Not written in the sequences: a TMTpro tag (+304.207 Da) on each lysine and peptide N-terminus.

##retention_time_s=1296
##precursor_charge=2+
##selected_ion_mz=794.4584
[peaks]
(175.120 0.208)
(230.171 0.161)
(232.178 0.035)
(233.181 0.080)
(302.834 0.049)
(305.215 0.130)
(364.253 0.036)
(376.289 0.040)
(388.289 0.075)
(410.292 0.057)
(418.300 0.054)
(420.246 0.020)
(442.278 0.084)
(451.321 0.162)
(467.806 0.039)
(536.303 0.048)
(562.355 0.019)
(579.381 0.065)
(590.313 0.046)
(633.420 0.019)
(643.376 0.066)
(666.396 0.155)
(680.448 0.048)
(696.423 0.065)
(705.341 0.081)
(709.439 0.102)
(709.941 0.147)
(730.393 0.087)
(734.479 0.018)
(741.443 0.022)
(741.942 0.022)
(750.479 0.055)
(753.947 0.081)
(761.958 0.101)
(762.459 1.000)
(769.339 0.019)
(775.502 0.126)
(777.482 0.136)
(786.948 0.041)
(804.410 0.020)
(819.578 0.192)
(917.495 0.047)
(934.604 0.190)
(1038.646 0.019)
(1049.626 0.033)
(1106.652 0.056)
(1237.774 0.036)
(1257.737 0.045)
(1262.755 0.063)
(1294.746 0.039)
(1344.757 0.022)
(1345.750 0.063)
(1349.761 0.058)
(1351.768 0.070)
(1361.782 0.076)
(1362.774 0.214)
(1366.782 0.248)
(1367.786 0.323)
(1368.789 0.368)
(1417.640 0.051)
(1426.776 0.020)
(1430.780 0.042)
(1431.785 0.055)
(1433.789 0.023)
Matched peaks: 175.120 is y1 | 819.578 is y4 | 410.292 is y4²⁺ | 934.604 is y5 | 467.806 is y5²⁺ | 1049.626 is y6 | 769.339 is b4 | 590.313 is b3-CH4SO | 705.341 is b4-CH4SO | 804.410 is b5-CH4SO | 917.495 is b6-CH4SO | 364.253 is a1 | 762.459 is parent-CH4SO²⁺ | 305.215 is tag ion
Best candidate: SM[+15.9949]DDVIKR [90%]
Mods: oxidation on M2
Calculated mass: 1586.8947 Da
Explained intensity: 34%
Cleavages seen: 4 of 7
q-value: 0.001
Species: Mus musculus
Order taken from the database: S1-M2, V5-K7

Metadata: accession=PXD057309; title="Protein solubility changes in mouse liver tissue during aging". The biological source of the sample is Mus musculus. The proteins underwent trypsin digestion. The mass spectrometer used was Orbitrap Exploris 480, with HCD as the fragmentation method.